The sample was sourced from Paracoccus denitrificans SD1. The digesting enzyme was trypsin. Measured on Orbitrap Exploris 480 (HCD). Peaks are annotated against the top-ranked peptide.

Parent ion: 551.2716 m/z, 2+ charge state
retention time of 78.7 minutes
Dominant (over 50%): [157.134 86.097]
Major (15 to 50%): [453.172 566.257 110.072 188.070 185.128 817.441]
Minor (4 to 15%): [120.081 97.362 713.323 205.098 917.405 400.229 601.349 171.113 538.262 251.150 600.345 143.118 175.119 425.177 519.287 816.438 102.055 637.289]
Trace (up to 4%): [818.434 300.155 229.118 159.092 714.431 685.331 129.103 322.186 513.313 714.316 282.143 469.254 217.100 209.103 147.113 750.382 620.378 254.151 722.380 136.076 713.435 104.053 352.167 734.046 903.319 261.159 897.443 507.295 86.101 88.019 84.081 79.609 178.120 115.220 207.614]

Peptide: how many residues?
Residues: 9.

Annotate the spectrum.
ion	m/z
y(1)	205.098
y(2)	352.167
y(7)	917.405
b(2)	185.128
b(3)	300.155
b(6)	637.289
b(7)	750.382
b(8)	897.443
b(3)-H2O	282.143
a(2)	157.134
a(7)	722.380
AH internal	209.103
ID internal	229.118
HL internal	251.150
LF internal	261.159
AHL internal	322.186
DEAH internal	453.172
AHLF internal	469.254
immonium L/I	86.097
immonium E	102.055
immonium H	110.072
immonium F	120.081
immonium W	159.092

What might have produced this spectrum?
AIDEAHLFW
Match confidence: 98%
Not ruled out: n/a